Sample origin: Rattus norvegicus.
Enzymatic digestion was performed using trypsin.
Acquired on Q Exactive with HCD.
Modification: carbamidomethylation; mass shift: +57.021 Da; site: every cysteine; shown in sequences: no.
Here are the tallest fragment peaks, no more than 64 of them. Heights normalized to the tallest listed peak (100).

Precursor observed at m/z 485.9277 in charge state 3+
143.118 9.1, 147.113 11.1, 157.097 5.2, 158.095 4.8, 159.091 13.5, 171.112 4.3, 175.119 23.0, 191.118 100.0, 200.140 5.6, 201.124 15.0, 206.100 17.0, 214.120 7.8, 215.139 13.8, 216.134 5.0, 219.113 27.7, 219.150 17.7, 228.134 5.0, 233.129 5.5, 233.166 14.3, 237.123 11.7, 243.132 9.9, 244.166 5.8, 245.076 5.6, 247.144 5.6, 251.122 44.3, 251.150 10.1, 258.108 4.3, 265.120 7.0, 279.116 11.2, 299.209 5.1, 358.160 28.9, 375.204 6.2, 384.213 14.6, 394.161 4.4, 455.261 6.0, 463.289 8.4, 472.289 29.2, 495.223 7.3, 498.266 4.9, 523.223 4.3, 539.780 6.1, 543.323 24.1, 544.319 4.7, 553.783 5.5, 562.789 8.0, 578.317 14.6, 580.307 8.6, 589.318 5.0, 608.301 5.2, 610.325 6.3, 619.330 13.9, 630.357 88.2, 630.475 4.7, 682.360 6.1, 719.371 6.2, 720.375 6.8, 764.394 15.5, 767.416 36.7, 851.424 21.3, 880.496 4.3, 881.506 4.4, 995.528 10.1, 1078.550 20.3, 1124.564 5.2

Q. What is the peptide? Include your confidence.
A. AFLEDLHSAPSLR 0.90

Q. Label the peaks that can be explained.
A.
* 158.095 = y1-NH3+
* 175.119 = y1+
* 191.118 = a2+
* 201.124 = SL internal
* 215.139 = LE-CO internal
* 219.113 = b2+
* 228.134 = y4-NH3++
* 243.132 = LE internal
* 245.076 = ED internal
* 251.150 = LH internal
* 358.160 = LED internal
* 375.204 = y7-H2O++
* 384.213 = y7++
* 455.261 = y4-NH3+
* 472.289 = y4+
* 495.223 = EDLH internal
* 498.266 = y9++
* 543.323 = y5+
* 553.783 = y10-H2O++
* 562.789 = y10++
* 610.325 = y11-H2O++
* 619.330 = y11++
* 630.357 = y6+
* 767.416 = y7+
* 880.496 = y8+
* 881.506 = y8+ isotope
* 995.528 = y9+
* 1124.564 = y10+
Likely also present: MFVGGLSWDTSKK, charge 3, m/z 485.92; its peaks: y1+ 147.113, b2+ 279.116, y4+ 463.289, y5+ 578.317, y6+ 764.394, y7+ 851.424, y10+ 1078.550